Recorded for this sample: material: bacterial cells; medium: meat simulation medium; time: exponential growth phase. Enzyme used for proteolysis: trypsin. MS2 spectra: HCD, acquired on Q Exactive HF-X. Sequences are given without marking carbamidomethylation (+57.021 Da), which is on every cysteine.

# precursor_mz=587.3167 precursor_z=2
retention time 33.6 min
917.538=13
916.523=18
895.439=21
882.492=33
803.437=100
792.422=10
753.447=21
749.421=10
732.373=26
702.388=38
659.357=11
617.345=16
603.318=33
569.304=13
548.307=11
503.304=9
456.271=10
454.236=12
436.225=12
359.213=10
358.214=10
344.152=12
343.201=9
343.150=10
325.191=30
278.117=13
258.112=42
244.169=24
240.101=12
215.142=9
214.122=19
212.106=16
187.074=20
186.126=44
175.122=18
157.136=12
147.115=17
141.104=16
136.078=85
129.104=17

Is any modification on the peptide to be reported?
No reportable modification.

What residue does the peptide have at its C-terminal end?
Lysine, i.e. K.

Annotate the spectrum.
- 803.437: y7
- 258.112: b3
- 702.388: y6
- 603.318: y5
- 187.074: b2
- 916.523: y8
- 147.115: y1
- 129.104: y1-18
- 454.236: b5-18
- 240.101: b3-18
- 343.201: int. GAIT

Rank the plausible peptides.
* EGAITVNDQVK (confidence 99%)

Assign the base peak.
The peak at m/z 803.437 belongs to y7, i.e. the last 7 residues (TVNDQVK), charge 1+.